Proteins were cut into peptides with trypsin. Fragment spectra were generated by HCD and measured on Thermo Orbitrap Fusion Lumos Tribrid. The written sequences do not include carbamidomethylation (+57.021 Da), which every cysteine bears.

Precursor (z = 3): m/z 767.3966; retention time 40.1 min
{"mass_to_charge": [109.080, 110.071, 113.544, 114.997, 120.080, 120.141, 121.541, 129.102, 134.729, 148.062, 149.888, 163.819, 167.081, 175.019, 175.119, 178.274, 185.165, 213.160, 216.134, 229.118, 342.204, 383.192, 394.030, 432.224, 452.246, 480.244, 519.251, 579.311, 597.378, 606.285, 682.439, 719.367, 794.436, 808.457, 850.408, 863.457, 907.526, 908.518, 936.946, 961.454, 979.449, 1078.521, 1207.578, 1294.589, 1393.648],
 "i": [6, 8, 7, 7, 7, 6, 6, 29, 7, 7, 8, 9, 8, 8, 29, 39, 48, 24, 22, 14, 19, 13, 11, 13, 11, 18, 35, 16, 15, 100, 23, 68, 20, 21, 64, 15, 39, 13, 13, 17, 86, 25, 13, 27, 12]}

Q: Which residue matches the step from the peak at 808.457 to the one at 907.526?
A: Measured gap 99.069 versus residue mass 99.068: a match to valine (V).

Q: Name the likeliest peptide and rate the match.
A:
1. VLSKPPEGVVSEVEMLSSQER 0.99

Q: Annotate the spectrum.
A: 175.119 y1, 185.165 a2, 213.160 b2, 216.134 SK internal, 229.118 EV internal, 383.192 PEGV internal, 432.224 y3, 480.244 PPEGV internal, 519.251 y4, 579.311 PPEGVV internal, 606.285 y5, 719.367 y6, 808.457 b8, 850.408 y7, 907.526 b9, 936.946 y17 2+, 979.449 y8, 1078.521 y9, 1294.589 y11, 1393.648 y12

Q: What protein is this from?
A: A-kinase anchor protein 12 (AKAP12, Q02952), residues 488 to 508.